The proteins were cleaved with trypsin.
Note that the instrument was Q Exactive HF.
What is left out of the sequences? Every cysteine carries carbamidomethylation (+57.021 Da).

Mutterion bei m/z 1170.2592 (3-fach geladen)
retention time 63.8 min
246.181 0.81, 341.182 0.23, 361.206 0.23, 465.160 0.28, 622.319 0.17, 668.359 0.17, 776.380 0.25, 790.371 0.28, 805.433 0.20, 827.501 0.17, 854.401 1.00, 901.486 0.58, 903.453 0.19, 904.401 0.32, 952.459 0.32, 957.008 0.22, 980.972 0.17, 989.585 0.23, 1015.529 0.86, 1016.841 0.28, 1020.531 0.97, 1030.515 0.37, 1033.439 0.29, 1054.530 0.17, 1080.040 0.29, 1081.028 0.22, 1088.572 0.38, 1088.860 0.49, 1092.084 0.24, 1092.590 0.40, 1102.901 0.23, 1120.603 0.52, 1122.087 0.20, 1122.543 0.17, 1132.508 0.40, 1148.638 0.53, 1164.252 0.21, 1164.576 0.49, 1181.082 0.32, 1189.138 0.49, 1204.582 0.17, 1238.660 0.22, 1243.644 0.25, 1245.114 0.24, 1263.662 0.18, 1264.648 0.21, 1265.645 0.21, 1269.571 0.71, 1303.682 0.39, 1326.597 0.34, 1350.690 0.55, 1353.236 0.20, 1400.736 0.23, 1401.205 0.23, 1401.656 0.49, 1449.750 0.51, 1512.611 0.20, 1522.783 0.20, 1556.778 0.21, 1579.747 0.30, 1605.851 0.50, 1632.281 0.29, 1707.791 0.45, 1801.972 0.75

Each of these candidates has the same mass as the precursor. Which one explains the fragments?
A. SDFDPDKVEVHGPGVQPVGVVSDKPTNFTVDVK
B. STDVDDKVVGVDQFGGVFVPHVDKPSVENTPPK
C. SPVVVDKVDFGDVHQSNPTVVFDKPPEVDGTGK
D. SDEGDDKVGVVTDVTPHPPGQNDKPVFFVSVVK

A
b and y ions matched in the spectrum: 33 for A, 0 for B, 0 for C and 3 for D.

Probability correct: 99%
Marked peaks: 246.181 [y2 +VK], 361.206 [y3 +D], 1020.531 [y9], 1148.638 [y10 +K], 1263.662 [y11 +D], 1350.690 [y12 +S], 1449.750 [y13 +V], 1605.851 [y15 +GV], 1801.972 [y17 +PV], 901.486 [y17++], 1092.084 [y21++], 1120.603 [y22++ +G], 1189.138 [y23++ +H], 1238.660 [y24++ +V], 1522.783 [y29++], 1102.901 [y31+++ +FD], 465.160 [b4], 904.401 [b8], 1033.439 [b9 +E], 1132.508 [b10 +V], 1269.571 [b11 +H], 1326.597 [b12 +G], 1579.747 [b15 +PGV], 790.371 [b15++], 1707.791 [b16 +Q], 854.401 [b16++], 952.459 [b18++ +PV], 980.972 [b19++ +G], 1030.515 [b20++ +V], 1080.040 [b21++ +V], 1181.082 [b23++ +SD], 1245.114 [b24++ +K], 1401.205 [b27++ +PTN], 1632.281 [b31++], 957.008 [y18-NH3++], 1164.252 [prec-H2O+++], 1164.576 [prec-NH3+++], 341.182 [PDK internal], 668.359 [PDKVEV internal], 1092.590 [y21++ 13C]